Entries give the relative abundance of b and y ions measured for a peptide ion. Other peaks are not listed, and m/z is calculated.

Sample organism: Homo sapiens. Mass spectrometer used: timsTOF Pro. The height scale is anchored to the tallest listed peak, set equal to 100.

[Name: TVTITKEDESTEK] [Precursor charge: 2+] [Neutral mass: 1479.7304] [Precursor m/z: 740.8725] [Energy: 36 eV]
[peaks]
> 201.12:34 b2+
> 276.16:38 y2+
> 302.17:89 b3+
> 377.20:31 y3+
> 464.24:100 y4+
> 516.30:57 b5+
> 593.28:89 y5+
> 644.40:42 b6+
> 708.30:58 y6+
> 773.44:15 b7+
> 837.35:66 y7+
> 888.47:48 b8+
> 965.44:39 y8+
> 1017.51:7 b9+
> 1066.49:43 y9+
> 1104.54:17 b10+
> 1179.57:16 y10+
> 1280.62:23 y11+

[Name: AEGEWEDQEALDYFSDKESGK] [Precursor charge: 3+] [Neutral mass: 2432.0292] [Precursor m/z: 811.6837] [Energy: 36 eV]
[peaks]
> 201.09:51 b2+
> 258.11:70 b3+
> 291.17:79 y3+
> 387.15:69 b4+
> 420.21:56 y4+
> 449.22:56 y8++
> 530.75:76 y9++
> 548.30:27 y5+
> 573.23:7 b5+
> 588.26:34 y10++
> 644.81:100 y11++
> 663.33:38 y6+
> 680.33:42 y12++
> 702.27:65 b6+
> 744.85:37 y13++
> 750.36:48 y7+
> 808.88:59 y14++
> 817.30:8 b7+
> 866.39:62 y15++
> 897.43:27 y8+
> 930.91:51 y16++
> 945.36:63 b8+
> 1023.95:57 y17++
> 1060.49:19 y9+
> 1074.40:18 b9+
> 1088.47:30 y18++
> 1116.98:64 y19++
> 1145.44:18 b10+
> 1175.52:19 y10+
> 1181.50:15 y20++
> 1373.55:15 b12+

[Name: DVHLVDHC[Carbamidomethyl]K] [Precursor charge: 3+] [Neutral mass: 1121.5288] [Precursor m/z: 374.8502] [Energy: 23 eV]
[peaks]
> 307.14:54 y2+
> 352.16:65 b3+
> 386.19:30 y6++
> 444.20:30 y3+
> 454.72:46 y7++
> 465.25:100 b4+
> 559.23:17 y4+
> 564.31:8 b5+
> 658.30:37 y5+
> 679.34:17 b6+
> 771.38:20 y6+

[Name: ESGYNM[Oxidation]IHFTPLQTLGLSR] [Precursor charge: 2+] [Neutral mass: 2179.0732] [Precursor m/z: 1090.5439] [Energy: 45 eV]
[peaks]
> 217.08:63 b2+
> 811.33:45 b7+
> 948.39:58 b8+
> 1085.63:100 y10+
> 1196.50:70 b10+
> 1232.70:13 y11+

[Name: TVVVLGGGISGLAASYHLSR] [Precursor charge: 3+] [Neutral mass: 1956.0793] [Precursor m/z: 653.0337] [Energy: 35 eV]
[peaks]
> 300.19:89 b3+
> 375.24:46 y3+
> 399.26:24 b4+
> 512.29:50 y4+
> 569.37:32 b6+
> 581.30:59 y11++
> 683.41:71 b8+
> 723.38:100 y15++
> 762.39:21 y6+
> 779.92:65 y16++
> 796.49:39 b9+
> 833.43:34 y7+
> 904.46:59 y8+
> 1074.57:9 y10+

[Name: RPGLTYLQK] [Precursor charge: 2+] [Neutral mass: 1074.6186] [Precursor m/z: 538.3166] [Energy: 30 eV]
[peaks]
> 388.26:13 y3+
> 424.27:26 b4+
> 525.31:32 b5+
> 551.32:5 y4+
> 652.37:26 y5+
> 688.38:100 b6+
> 765.45:17 y6+
> 801.46:68 b7+
> 919.52:23 y8+
> 929.52:28 b8+